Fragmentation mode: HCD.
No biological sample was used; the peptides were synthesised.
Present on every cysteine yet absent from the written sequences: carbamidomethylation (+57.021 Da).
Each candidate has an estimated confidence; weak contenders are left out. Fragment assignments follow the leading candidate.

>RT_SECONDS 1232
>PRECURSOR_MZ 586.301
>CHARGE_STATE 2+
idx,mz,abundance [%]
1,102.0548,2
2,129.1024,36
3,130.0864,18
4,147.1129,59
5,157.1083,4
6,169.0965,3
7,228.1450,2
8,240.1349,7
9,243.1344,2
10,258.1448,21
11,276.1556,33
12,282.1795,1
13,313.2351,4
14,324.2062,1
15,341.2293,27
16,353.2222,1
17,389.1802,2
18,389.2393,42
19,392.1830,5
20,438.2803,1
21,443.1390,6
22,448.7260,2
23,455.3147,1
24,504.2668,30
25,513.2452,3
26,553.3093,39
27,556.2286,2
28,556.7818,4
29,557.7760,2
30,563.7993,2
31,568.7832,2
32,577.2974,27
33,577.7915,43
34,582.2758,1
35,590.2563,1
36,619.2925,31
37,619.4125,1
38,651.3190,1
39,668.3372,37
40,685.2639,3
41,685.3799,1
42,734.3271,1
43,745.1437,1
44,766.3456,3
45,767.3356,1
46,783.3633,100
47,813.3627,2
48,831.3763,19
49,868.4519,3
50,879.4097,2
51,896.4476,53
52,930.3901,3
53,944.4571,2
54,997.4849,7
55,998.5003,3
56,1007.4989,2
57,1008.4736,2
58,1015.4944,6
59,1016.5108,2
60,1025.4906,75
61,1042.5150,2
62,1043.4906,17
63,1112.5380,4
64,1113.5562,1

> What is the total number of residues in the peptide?
10 residues.

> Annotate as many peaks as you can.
{"783.3633": "b_7", "1025.4906": "b_9", "147.1129": "y_1", "896.4476": "b_8", "577.7915": "precursor-NH3^2+", "389.2393": "y_3", "553.3093": "b_5", "668.3372": "b_6", "129.1024": "y_1-H2O", "276.1556": "y_2", "619.2925": "y_5", "504.2668": "y_4", "341.2293": "b_3", "577.2974": "precursor-H2O^2+", "258.1448": "y_2-H2O", "831.3763": "y_7", "130.0864": "y_1-NH3", "997.4849": "y_9-H2O", "1015.4944": "y_9", "443.1390": "internal PDDD", "392.1830": "b_7^2+", "313.2351": "a_3", "868.4519": "a_8", "513.2452": "b_9^2+", "685.2639": "internal PDDDLE", "448.7260": "b_8^2+", "813.3627": "y_7-H2O", "102.0548": "immonium E", "243.1344": "internal LE", "228.1450": "b_2", "944.4571": "y_8", "556.2286": "internal PDDDL", "734.3271": "y_6", "324.2062": "b_3-NH3", "438.2803": "b_4", "282.1795": "internal AIP"}

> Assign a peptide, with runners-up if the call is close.
  RAIPDDDLEK, near certain

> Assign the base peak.
Ion b_7 is the peak at m/z 783.3633: the first 7 residues (RAIPDDD), charge 1+.

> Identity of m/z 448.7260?
The signal at m/z 448.7260 is annotated b_8^2+: the first 8 residues (RAIPDDDL), charge 2+.

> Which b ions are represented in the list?
b2, b3, b4, b5, b6, b7, b8 and b9.

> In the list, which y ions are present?
y1, y2, y3, y4, y5, y6, y7, y8 and y9.